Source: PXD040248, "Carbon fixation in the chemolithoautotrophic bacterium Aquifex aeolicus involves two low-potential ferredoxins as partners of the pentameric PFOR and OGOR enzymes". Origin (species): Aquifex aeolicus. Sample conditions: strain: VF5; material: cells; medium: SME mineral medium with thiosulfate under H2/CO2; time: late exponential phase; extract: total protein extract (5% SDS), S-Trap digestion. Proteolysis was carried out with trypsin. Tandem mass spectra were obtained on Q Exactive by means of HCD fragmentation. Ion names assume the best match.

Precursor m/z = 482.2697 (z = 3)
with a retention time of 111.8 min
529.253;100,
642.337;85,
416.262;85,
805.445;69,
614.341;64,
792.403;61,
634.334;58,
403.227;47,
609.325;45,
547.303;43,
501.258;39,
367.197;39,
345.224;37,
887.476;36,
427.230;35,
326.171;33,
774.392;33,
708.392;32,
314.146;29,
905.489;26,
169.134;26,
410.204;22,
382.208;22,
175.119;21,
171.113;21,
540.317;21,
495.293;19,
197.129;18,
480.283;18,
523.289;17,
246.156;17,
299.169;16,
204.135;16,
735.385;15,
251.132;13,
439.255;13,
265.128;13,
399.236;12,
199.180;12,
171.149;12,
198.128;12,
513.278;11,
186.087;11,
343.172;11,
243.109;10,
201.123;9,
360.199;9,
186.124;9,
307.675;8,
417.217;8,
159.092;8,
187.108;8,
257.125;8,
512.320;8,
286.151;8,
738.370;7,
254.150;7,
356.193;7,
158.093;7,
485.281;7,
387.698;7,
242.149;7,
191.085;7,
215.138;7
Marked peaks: y1 +R at 175.119; y2 +A at 246.156; y3 +V at 345.224; y4 +A at 416.262; y5 +M at 547.303; y6 +S at 634.334; y7 +T at 735.385; y8 +G at 792.403; y9 +L at 905.489; b2 +LG at 171.113; b3 +A at 242.149; b4 +N at 356.193; b5 +A at 427.230; b6 +I at 540.317; y1-NH3 at 158.093; y4-NH3 at 399.236; y8-H2O at 774.392; y8-H2O++ at 387.698; y9-H2O at 887.476; b5-NH3 at 410.204; b6-NH3 at 523.289; a6 at 512.320; internal GAN at 243.109; internal ANA at 257.125; internal NAI at 299.169; internal GANA at 314.146
ID: LGANAILGTSMAVAR
Probability: 0.99
Modified residues: none | Chemical formula: C61H109N19O19S | Theoretical neutral mass: 1443.7868 Da | Error: +0.3 ppm | Bonds covered: 13 of 14 | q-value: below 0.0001 | Measured neutral mass: 1443.787 Da | Residues whose order the peaks leave open: L1-G2